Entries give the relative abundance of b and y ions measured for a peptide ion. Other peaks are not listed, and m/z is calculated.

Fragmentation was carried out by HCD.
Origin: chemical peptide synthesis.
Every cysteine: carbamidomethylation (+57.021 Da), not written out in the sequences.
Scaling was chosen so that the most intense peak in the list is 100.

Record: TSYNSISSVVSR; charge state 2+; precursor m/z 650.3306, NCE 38
175.119 23 y1
189.087 14 b2
262.151 9 y2
352.150 1 b3
361.219 8 y3
460.288 7 y4
466.193 2 b4
547.320 16 y5
553.225 2 b5
634.352 100 y6
747.436 22 y7
834.468 36 y8
948.511 30 y9
1111.574 11 y10
1198.606 1 y11

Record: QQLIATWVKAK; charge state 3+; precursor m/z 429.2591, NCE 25
147.113 10 y1
218.150 13 y2
223.160 4 y4^2
257.124 8 b2
316.200 29 y5^2
346.245 26 y3
366.724 52 y6^2
370.208 4 b3
402.242 100 y7^2
445.313 68 y4
458.784 45 y8^2
483.293 6 b4
515.326 49 y9^2
554.330 6 b5
570.332 4 b10^2
579.356 3 y10^2
631.393 70 y5
732.440 34 y6
803.477 44 y7
916.561 4 y8

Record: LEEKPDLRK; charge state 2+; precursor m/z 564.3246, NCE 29
147.113 2 y1
243.134 33 b2
303.214 1 y2
372.177 18 b3
378.740 10 y6^2
416.298 56 y3
443.261 43 y7^2
491.272 6 b8^2
500.271 58 b4
507.783 20 y8^2
531.325 2 y4
628.378 100 y5
712.351 41 b6
756.473 16 y6
885.515 28 y7
1014.558 3 y8

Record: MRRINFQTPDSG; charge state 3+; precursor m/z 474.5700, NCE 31
163.071 21 y2
336.192 2 b5^2
375.151 3 y4
409.726 5 b6^2
473.756 22 b7^2
524.279 47 b8^2
572.806 2 b9^2
630.319 100 b10^2
673.835 5 b11^2

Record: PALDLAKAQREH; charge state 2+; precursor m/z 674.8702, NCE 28
156.077 100 y1
169.097 55 b2
282.181 28 b3
285.119 11 y2
384.709 3 y6^2
397.208 100 b4
420.228 2 y7^2
441.220 14 y3
476.770 13 y8^2
510.292 30 b5
532.814 4 b10^2
534.283 16 y9^2
569.279 30 y4
581.329 31 b6
590.825 69 y10^2
597.336 24 b11^2
626.344 46 y11^2
640.316 81 y5
709.424 15 b7
768.411 65 y6
780.461 9 b8
839.448 79 y7
908.520 3 b9
952.532 43 y8
1064.621 4 b10
1067.559 34 y9
1180.643 15 y10
1193.664 16 b11
1251.680 5 y11

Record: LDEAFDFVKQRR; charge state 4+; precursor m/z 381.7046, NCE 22
175.119 2 y1
229.118 17 b2
278.508 9 y6^3
294.190 5 y4^2
316.851 3 y7^3
343.725 12 y5^2
358.161 3 b3
365.873 11 y8^3
389.552 10 y9^3
417.259 40 y6^2
429.198 5 b4
432.567 5 y10^3
470.909 36 y11^3
474.772 54 y7^2
548.307 58 y8^2
583.825 100 y9^2
648.346 3 y10^2

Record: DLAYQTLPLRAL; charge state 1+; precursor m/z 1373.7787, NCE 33
229.118 7 b2
300.155 24 b3
359.240 7 y3
463.219 12 b4
569.377 30 y5
591.277 7 b5
682.461 15 y6
692.325 22 b6
783.509 6 y7
805.409 8 b7
902.462 2 b8
911.567 8 y8
1074.631 4 y9
1145.668 9 y10
1171.647 17 b10
1242.684 8 b11
1258.752 100 y11

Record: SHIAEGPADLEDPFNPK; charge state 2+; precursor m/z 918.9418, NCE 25
147.113 2 y1
225.098 78 b2
244.166 46 y2
338.182 95 b3
358.208 6 y3
409.219 46 b4
538.262 62 b5
595.283 41 b6
602.330 100 y5
717.357 16 y6
763.373 11 b8
806.896 8 y15^2
846.399 15 y7
878.400 15 b9
959.483 16 y8
991.484 9 b10
1074.510 10 y9
1120.527 12 b11
1235.554 64 b12
1242.600 42 y11
1299.622 83 y12
1428.664 37 y13
1479.675 6 b14
1499.701 88 y14
1593.718 27 b15
1612.785 35 y15

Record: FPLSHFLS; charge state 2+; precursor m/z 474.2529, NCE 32
106.050 11 y1
110.071 12 H immonium
219.134 21 y2
245.128 12 b2
291.655 56 b5^2
365.190 12 b6^2
400.719 46 y7^2
445.245 4 b4
503.261 15 y4
582.303 100 b5
590.293 16 y5
703.377 31 y6
729.372 20 b6
800.430 24 y7

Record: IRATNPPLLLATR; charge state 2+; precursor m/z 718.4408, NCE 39
175.119 87 y1
270.192 29 b2
276.167 13 y2
327.190 39 b6^2
341.230 6 b3
347.204 16 y3
375.716 28 b7^2
392.258 6 y7^2
432.259 27 b8^2
440.784 33 y8^2
442.277 6 b4
460.288 16 y4
488.801 11 b9^2
545.343 3 b10^2
556.320 84 b5
573.372 13 y5
631.385 4 b12^2
653.373 19 b6
661.899 11 y12^2
686.456 8 y6
750.426 4 b7
783.509 37 y7
863.510 56 b8
880.561 100 y8
976.594 38 b9
994.604 22 y9
1089.678 9 b10
1095.652 18 y10
1160.715 6 b11
1166.689 39 y11
1261.763 4 b12

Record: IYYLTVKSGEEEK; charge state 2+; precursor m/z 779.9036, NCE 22
277.155 67 b2
440.218 67 b3
641.830 100 y11^2
642.330 67 b11^2
678.294 33 y6
723.362 33 y12^2
806.389 67 y7
905.457 33 y8
1006.505 67 y9
1282.652 33 y11

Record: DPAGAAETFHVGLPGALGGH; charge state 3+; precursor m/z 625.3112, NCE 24
156.077 18 y1
213.087 22 b2
270.120 6 y3
284.124 33 b3
304.661 18 y7^2
341.146 15 b4
383.204 2 y4
412.183 19 b5
454.241 2 y5
483.220 5 b6
499.222 9 b10^2
507.778 6 y11^2
511.262 5 y6
548.757 10 b11^2
577.267 5 b12^2
581.312 3 y12^2
608.315 33 y7
612.262 3 b7
631.836 8 y13^2
633.809 13 b13^2
696.357 14 y14^2
713.310 2 b8
721.399 5 y8
731.875 43 y15^2
746.365 3 b16^2
767.394 29 y16^2
778.421 16 y9
795.905 100 y17^2
831.423 47 y18^2
877.489 6 y10